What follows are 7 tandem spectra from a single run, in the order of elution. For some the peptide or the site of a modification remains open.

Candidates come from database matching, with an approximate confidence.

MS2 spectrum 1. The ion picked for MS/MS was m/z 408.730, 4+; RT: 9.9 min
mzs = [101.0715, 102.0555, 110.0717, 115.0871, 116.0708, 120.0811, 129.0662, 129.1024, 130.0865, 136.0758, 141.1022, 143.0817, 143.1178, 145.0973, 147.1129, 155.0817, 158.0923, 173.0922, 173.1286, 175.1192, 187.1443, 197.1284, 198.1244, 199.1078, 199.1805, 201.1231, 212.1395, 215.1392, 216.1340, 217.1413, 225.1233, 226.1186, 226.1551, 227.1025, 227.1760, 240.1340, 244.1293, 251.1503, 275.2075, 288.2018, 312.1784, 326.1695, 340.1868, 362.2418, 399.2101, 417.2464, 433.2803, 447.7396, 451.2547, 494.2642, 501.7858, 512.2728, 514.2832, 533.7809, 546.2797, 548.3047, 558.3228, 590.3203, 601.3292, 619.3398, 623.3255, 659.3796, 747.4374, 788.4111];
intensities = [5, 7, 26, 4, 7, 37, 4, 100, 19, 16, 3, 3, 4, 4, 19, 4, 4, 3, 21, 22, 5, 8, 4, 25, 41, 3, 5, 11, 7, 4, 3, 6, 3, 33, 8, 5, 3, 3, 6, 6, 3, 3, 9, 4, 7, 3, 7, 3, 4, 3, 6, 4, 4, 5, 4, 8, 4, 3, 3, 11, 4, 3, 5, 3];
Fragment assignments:
- 102.0555: immonium E
- 129.1024: y1-H2O
- 130.0865: y1-NH3
- 145.0973: y4³⁺
- 147.1129: y1
- 199.1805: a2
- 217.1413: y4²⁺
- 227.1760: b2
- 275.2075: y2
- 340.1868: internal IPE
- 362.2418: y3
- 433.2803: y4
- 447.7396: y8²⁺
- 501.7858: y10-CH4SO²⁺
- 512.2728: internal PEITA
- 533.7809: y10²⁺
- 548.3047: y5
- 558.3228: y11-CH4SO²⁺
- 590.3203: y11²⁺
- 601.3292: y6-H2O
- 619.3398: y6
- 747.4374: y7
Putative peptide: IIPEITAM(+15.99)KADASKK
Probability: 99%

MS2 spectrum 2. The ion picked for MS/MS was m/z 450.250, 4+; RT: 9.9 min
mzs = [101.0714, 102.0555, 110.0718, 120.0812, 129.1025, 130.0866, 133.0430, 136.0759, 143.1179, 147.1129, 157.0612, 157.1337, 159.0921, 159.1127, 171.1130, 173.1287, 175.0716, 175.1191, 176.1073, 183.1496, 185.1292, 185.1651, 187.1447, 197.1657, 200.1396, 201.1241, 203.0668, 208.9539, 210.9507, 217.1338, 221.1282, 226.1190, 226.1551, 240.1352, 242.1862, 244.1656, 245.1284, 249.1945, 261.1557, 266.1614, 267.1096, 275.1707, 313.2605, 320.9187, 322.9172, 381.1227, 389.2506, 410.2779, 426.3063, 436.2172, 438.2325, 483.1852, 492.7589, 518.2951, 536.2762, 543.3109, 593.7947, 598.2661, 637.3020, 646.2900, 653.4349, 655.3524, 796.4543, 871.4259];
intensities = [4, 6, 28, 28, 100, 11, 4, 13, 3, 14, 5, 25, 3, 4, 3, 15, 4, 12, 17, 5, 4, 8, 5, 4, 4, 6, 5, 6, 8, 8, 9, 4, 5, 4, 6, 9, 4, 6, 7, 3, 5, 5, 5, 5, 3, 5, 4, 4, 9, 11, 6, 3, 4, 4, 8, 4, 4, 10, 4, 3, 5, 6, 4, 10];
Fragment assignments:
- 102.0555: immonium E
- 110.0718: immonium H
- 129.1025: y1-H2O
- 130.0866: y1-NH3
- 147.1129: y1
- 157.1337: a2
- 185.1292: b2
- 261.1557: y2
- 389.2506: y3
- 426.3063: b4
- 436.2172: y7²⁺
- 483.1852: internal SEHE
- 492.7589: y8²⁺
- 518.2951: y4
- 536.2762: y9²⁺
- 593.7947: y10²⁺
- 637.3020: y11²⁺
- 655.3524: y5
- 796.4543: b8-H2O
- 871.4259: y7
Putative peptide: ALKLVSDSLSEHEKNK
Probability: 99%

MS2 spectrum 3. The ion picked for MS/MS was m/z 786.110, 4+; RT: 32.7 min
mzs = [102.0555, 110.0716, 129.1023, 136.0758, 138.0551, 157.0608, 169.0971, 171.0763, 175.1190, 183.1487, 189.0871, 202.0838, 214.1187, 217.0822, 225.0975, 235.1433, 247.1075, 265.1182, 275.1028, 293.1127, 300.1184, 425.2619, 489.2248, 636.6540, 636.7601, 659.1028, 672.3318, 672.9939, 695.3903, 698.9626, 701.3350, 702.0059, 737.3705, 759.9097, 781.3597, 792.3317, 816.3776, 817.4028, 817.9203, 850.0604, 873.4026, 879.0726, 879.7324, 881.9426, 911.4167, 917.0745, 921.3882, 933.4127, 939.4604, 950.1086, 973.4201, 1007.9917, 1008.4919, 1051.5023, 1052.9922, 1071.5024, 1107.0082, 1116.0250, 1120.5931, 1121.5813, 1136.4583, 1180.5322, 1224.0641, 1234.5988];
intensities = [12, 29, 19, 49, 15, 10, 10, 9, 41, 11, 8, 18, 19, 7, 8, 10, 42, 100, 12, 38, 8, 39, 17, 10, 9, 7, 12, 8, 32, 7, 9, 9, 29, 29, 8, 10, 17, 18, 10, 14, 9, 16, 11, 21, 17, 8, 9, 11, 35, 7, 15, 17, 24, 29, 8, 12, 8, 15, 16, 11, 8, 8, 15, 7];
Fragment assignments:
- 102.0555: a1
- 110.0716: immonium H
- 136.0758: immonium Y
- 171.0763: internal ST-H2O
- 175.1190: y1
- 189.0871: internal ST
- 202.0838: internal NS
- 214.1187: internal VN
- 217.0822: internal SE
- 225.0975: internal SH
- 265.1182: a2
- 275.1028: b2-H2O
- 293.1127: b2
- 425.2619: y3
- 672.3318: y16³⁺
- 695.3903: y11²⁺
- 701.3350: y17³⁺
- 759.9097: y12²⁺
- 781.3597: precursor-H2O⁴⁺
- 816.3776: y20³⁺
- 850.0604: y21³⁺
- 879.0726: y22³⁺
- 881.9426: y14²⁺
- 917.0745: y23³⁺
- 939.4604: y15²⁺
- 950.1086: y24³⁺
- 1007.9917: y16²⁺
- 1008.4919: y16²⁺ isotope
- 1051.5023: y17²⁺
- 1107.0082: y18-H2O²⁺
- 1116.0250: y18²⁺
- 1120.5931: y9
- 1224.0641: y20²⁺
Putative peptide: EYVNSTSEESHDEDEIRPVQQQDLHR as its M+1 isotope
Probability: 90%

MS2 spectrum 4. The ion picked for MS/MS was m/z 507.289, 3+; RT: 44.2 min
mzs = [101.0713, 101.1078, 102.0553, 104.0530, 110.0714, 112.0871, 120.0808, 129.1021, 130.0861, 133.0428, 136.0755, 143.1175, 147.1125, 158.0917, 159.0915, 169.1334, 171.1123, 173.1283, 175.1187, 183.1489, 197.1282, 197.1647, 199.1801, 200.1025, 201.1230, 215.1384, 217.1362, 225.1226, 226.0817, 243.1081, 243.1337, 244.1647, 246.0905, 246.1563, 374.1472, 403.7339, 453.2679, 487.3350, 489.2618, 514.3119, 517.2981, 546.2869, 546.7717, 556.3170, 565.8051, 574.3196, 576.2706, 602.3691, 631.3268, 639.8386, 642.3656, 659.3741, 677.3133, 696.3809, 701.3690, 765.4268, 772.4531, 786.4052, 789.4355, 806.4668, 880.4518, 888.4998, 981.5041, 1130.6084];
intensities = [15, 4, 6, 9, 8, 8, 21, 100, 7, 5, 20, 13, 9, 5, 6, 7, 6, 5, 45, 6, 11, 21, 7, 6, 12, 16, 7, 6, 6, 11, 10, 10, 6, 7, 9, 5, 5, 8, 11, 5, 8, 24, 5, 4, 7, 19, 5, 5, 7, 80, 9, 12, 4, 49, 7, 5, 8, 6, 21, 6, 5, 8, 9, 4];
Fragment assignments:
- 101.0713: immonium Q
- 101.1078: a1
- 104.0530: immonium M
- 112.0871: immonium R-NH3
- 120.0808: immonium F
- 158.0917: y1-NH3
- 175.1187: y1
- 374.1472: internal MNQ
- 403.7339: y6²⁺
- 453.2679: y7²⁺
- 514.3119: y4-NH3
- 517.2981: y8²⁺
- 565.8051: y9-NH3²⁺
- 574.3196: y9²⁺
- 631.3268: y10-NH3²⁺
- 639.8386: y10²⁺
- 642.3656: y5-NH3
- 696.3809: y11²⁺
- 789.4355: y6-NH3
- 806.4668: y6
- 888.4998: y7-NH3
- 1130.6084: y9-NH3
Putative peptide: KIMNQVFQSLRR
Probability: 99%

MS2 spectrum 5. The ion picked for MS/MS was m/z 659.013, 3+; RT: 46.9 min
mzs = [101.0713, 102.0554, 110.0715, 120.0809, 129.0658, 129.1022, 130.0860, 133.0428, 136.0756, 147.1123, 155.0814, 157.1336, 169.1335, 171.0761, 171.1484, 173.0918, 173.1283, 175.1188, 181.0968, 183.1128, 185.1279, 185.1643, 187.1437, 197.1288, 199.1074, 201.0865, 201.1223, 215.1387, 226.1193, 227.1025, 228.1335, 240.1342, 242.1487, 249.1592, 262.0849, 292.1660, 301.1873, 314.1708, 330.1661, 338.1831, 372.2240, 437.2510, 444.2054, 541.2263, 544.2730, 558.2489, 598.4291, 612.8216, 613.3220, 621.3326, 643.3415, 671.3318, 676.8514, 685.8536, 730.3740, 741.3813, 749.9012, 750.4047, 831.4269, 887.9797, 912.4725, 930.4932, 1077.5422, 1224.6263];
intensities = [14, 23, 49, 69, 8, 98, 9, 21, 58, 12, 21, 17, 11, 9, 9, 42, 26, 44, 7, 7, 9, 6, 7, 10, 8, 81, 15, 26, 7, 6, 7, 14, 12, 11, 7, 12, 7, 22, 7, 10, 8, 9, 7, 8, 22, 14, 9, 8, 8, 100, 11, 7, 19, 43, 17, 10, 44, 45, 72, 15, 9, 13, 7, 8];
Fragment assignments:
- 102.0554: immonium E
- 136.0756: immonium Y
- 173.0918: a2
- 175.1188: y1
- 181.0968: internal PT-H2O
- 199.1074: internal PT
- 201.0865: b2
- 227.1025: internal EP
- 228.1335: internal LN
- 292.1660: internal YK
- 314.1708: b3
- 612.8216: y10-NH3²⁺
- 613.3220: y10-NH3²⁺ isotope
- 621.3326: y10²⁺
- 676.8514: y11-H2O²⁺
- 685.8536: y11²⁺
- 741.3813: y12-NH3²⁺
- 749.9012: y12²⁺
- 750.4047: y12²⁺ isotope
- 831.4269: b7
- 887.9797: y14²⁺
- 1224.6263: y10-NH3
Putative peptide: AELYKEPTNEELNRLR
Probability: 90%

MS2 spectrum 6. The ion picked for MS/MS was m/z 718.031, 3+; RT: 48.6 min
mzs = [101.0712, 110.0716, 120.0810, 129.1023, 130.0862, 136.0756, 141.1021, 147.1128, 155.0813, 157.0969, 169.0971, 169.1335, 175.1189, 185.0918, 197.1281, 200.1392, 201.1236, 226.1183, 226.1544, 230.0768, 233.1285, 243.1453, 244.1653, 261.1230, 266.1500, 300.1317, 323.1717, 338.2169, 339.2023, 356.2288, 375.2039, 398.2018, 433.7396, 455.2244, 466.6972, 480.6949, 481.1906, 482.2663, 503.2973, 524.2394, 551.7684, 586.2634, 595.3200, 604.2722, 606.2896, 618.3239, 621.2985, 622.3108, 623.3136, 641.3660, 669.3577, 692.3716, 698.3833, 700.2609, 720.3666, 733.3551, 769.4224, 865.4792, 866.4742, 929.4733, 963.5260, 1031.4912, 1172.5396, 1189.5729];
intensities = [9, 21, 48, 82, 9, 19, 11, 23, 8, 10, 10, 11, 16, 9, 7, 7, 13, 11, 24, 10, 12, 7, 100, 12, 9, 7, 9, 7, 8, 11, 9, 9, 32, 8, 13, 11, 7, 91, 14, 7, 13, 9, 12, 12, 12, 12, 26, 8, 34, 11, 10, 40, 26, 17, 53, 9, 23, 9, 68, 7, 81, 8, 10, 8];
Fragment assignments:
- 101.0712: immonium Q
- 120.0810: immonium F
- 129.1023: y1-H2O
- 130.0862: y1-NH3
- 141.1021: internal PA-CO
- 147.1128: y1
- 155.0813: internal GP
- 157.0969: internal SP-CO
- 169.0971: internal PA
- 169.1335: internal VP-CO
- 185.0918: internal SP
- 197.1281: internal VP
- 226.1183: b2-NH3
- 226.1544: y2-H2O
- 230.0768: internal N(+0.98)N
- 243.1453: b2
- 244.1653: y2
- 266.1500: internal PPA
- 300.1317: internal NQG
- 323.1717: internal PPAG
- 338.2169: b3-H2O
- 339.2023: b3-NH3
- 356.2288: b3
- 375.2039: internal NLF
- 398.2018: internal PSNV
- 433.7396: y9²⁺
- 482.2663: y10²⁺
- 503.2973: b4
- 551.7684: b10²⁺
- 618.3239: b5
- 641.3660: y6
- 698.3833: y7
- 769.4224: y8
- 866.4742: y9
- 963.5260: y10
- 1031.4912: b9
- 1172.5396: b11-NH3
Putative peptide: KNLFN(+0.98)NQGNASPPAGPSNVPK
Probability: 70%
Lower-ranked matches: KNLFNN(+0.98)QGNASPPAGPSNVPK - 10%; KNLFNNQ(+0.98)GNASPPAGPSNVPK - 10%; KNLFNNQGN(+0.98)ASPPAGPSNVPK - 5%

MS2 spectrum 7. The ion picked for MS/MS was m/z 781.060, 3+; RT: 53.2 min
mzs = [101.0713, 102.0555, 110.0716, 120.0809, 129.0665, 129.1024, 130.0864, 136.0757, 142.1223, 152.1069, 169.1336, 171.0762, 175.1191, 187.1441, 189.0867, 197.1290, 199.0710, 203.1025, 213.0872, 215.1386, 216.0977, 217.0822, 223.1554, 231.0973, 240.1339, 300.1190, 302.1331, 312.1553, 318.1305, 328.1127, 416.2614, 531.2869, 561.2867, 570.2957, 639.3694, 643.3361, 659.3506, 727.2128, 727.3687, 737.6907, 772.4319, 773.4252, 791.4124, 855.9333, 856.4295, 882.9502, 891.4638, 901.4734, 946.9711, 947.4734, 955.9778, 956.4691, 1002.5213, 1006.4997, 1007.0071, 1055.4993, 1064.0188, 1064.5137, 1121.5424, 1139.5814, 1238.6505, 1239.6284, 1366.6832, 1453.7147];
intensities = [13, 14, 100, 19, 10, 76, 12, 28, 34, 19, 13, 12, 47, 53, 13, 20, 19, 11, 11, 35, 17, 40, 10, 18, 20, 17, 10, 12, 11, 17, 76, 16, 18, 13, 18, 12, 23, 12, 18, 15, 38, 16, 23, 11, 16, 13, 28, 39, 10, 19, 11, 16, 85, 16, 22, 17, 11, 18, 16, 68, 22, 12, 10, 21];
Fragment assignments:
- 101.0713: immonium Q
- 102.0555: immonium E
- 110.0716: immonium H
- 175.1191: y1
- 187.1441: a2
- 189.0867: internal TD-CO
- 197.1290: b2-H2O
- 199.0710: internal TD-H2O
- 203.1025: internal TE-CO
- 213.0872: internal TE-H2O
- 215.1386: b2
- 216.0977: internal SQ
- 217.0822: internal TD
- 231.0973: internal TE
- 300.1190: internal TDT-H2O
- 302.1331: internal TEA
- 312.1553: b3-H2O
- 318.1305: internal TDT
- 416.2614: y3
- 531.2869: y4
- 561.2867: y9-H2O²⁺
- 570.2957: y9²⁺
- 659.3506: y5
- 727.3687: y12²⁺
- 772.4319: y6
- 791.4124: y13²⁺
- 855.9333: y14²⁺
- 856.4295: y14²⁺ isotope
- 882.9502: y15-NH3²⁺
- 891.4638: y15²⁺
- 901.4734: y7
- 946.9711: y16-H2O²⁺
- 947.4734: y16-NH3²⁺
- 955.9778: y16²⁺
- 1002.5213: y8
- 1006.4997: y17²⁺
- 1007.0071: y17²⁺ isotope
- 1055.4993: y18-NH3²⁺
- 1064.0188: y18²⁺
- 1064.5137: y18²⁺ isotope
- 1139.5814: y9
- 1238.6505: y10
- 1366.6832: y11
- 1453.7147: y12
Putative peptide: LTDTEAEKSQVHTELQDLQR
Probability: 99%

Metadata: The sample derives from Homo sapiens. Nuclear protein extracts of untreated PBMCs, split into four fractions, digested and analysed by LC-MS/MS on a Q Exactive high-resolution mass spectrometer. Sample conditions: material: peripheral blood mononuclear cells; treatment: untreated control; extract: nuclear proteins; method: Q Exactive LC-MS/MS. The protein sample was treated with trypsin for digestion. Note that fragmentation was by HCD.